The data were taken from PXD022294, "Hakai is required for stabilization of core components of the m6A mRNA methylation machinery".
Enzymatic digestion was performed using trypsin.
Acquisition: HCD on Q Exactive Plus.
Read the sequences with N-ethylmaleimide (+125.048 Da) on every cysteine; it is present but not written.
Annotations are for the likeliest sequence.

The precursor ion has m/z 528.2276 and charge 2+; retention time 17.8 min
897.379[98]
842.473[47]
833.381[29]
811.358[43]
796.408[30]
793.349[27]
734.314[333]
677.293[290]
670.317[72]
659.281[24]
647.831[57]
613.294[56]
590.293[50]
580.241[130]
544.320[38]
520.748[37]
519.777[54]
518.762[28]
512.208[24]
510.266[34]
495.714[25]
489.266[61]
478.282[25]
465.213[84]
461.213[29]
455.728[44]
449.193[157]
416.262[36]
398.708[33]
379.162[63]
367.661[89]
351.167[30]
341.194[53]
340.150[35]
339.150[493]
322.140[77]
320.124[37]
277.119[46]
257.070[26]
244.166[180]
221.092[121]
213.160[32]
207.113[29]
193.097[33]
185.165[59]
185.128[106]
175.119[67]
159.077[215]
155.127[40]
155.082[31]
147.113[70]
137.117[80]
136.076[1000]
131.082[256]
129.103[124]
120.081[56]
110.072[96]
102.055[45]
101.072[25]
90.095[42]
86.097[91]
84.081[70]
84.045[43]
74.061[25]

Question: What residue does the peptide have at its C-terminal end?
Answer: Lysine (K).

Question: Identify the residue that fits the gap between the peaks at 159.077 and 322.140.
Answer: That is a gap of 163.063, so it matches tyrosine (Y) (residue mass 163.063).

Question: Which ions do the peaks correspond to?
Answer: {"y1 +K": 147.113, "y4 +GM(ox)N": 465.213, "y5 +N(deam)": 580.241, "y6 +P": 677.293, "y6++": 339.150, "y7 +G": 734.314, "y7++": 367.661, "y8 +Y": 897.379, "y8++": 449.193, "b2 +SA": 159.077, "b3 +Y": 322.140, "b4 +G": 379.162, "y1-H2O": 129.103, "y6-CH4SO": 613.294, "y7-CH4SO": 670.317, "y8-CH4SO": 833.381, "a2": 131.082, "a4": 351.167, "int GP": 155.082, "int YG-CO": 193.097, "int YG": 221.092, "Imm-K-NH3": 84.081, "Imm-Y": 136.076}

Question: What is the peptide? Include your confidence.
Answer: SAYGPN(deam)GM(ox)NK [firm]

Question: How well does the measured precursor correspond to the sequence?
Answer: The calculated m/z equals 528.2268; accordingly, the error equals +1.6 ppm.

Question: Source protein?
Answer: T-complex protein 1 subunit theta (CCT8, Q7K3J0), residues 45 to 54.